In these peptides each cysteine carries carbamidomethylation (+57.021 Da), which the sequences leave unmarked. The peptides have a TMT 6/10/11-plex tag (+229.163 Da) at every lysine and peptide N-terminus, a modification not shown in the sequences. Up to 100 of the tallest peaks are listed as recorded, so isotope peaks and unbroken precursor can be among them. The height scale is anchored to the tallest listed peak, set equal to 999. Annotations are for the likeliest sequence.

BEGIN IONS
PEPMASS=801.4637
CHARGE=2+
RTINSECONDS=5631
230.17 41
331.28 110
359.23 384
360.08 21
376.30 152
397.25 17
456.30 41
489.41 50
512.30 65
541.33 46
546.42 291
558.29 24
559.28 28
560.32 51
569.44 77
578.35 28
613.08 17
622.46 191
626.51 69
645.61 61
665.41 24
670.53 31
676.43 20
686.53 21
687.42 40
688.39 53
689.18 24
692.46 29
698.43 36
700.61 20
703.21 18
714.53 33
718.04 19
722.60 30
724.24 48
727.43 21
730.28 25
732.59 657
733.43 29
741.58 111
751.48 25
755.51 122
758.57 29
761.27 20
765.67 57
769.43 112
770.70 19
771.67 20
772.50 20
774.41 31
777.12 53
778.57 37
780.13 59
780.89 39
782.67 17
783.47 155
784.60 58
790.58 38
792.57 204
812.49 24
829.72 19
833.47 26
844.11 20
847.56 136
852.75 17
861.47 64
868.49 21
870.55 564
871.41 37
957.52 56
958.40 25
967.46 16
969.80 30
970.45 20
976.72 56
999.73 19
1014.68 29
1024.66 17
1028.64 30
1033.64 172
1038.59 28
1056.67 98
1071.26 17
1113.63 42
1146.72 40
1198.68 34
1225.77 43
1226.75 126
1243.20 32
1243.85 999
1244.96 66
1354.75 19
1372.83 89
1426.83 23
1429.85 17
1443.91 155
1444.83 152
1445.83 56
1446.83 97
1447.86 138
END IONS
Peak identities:
376.30,y1 +K
489.41,y2 +L
546.42,y3 +G
645.61,y4 +V
732.59,y5 +S
847.56,y6 +D
976.72,y7 +E
1033.64,y8 +G
1146.72,y9 +L
1243.85,y10 +P
622.46,y10++
359.23,b1 +E
456.30,b2 +P
569.44,b3 +L
626.51,b4 +G
755.51,b5 +E
870.55,b6 +D
957.52,b7 +S
1056.67,b8 +V
1113.63,b9 +G
1226.75,b10 +L
714.53,y5-H2O
1225.77,y10-H2O
1038.59,b8-H2O
331.28,a1
1028.64,a8
792.57,precursor-H2O++
360.08,b1 isotope
733.43,y5 isotope
871.41,b6 isotope
958.40,b7 isotope
1244.96,y10 isotope
Call: EPLGEDSVGLK
Conf.: 99%
Modifications: only the fixed ones | Calculated monoisotopic mass: 1600.9078 Da | Explained intensity: 64% | From protein: Neurogenic locus notch homolog protein 1 (NOTCH1, P46531) | Position in protein: 1785-1795 | Organism: Homo sapiens

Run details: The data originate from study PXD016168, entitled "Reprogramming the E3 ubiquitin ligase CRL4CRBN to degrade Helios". This sample is of Homo sapiens origin. The sample: run type: fraction series; strain: Jurkat; material: cells; health: T-cell acute lymphoblastic leukemia cell line; time: 4 hours; tmt channels: vehicle (DMSO) x3, ALV1 1 µM, ALV2 1 µM; fraction: 13. Cleaved with trypsin. Instrument and fragmentation method: Orbitrap Fusion Lumos, CID. Fragment m/z values are accurate only to about 0.5.